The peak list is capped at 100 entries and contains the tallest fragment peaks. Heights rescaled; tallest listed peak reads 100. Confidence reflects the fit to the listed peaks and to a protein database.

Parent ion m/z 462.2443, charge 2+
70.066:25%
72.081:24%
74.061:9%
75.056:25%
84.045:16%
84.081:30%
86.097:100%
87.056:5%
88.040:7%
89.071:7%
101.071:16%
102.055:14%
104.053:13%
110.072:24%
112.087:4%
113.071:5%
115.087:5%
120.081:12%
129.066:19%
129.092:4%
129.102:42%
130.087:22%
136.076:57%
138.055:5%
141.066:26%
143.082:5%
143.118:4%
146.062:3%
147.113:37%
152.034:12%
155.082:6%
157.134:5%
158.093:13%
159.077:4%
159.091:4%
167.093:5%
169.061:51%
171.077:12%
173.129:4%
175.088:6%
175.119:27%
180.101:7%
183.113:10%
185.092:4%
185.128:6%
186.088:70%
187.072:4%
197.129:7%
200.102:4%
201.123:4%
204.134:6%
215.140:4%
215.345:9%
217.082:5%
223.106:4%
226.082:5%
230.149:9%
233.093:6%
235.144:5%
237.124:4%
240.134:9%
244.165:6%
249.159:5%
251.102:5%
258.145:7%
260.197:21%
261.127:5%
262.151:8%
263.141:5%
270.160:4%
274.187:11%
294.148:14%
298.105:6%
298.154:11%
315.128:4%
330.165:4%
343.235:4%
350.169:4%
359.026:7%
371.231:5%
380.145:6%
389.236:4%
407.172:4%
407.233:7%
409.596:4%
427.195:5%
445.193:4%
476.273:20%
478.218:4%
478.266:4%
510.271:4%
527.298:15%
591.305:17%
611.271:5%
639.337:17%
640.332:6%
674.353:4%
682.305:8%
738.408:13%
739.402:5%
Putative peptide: GQVYSELK (confident)
PTMs: none | Calculated monoisotopic mass: 922.4760 Da | Precursor mass error: -2.1 ppm | Matched intensity: 49% | Cleavages seen: 6 of 7 | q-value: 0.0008 | Species: Homo sapiens | Observed mass: 922.474 Da | Order not shown by the fragments: G1-Q2
Fragment matches: 72.081 [Imm-V] | 84.045 [Imm-E-H2O] | 84.081 [Imm-K-NH3] | 86.097 [Imm-L/I] | 101.071 [Imm-Q] | 102.055 [Imm-E] | 129.102 [y1-H2O+] | 130.087 [y1-NH3+] | 136.076 [Imm-Y] | 147.113 [y1+] | 158.093 [a2+] | 169.061 [b2-NH3+] | 186.088 [b2+] | 260.197 [y2+] | 330.165 [internal SEL] | 350.169 [internal VYS] | 371.231 [y3-H2O+] | 380.145 [internal YSE] | 389.236 [y3+] | 476.273 [y4+] | 639.337 [y5+] | 738.408 [y6+]

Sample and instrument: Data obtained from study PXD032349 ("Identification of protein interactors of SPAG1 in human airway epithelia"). This one is from Homo sapiens. The digest was prepared with trypsin. Fragmentation: HCD; instrument: Q Exactive HF.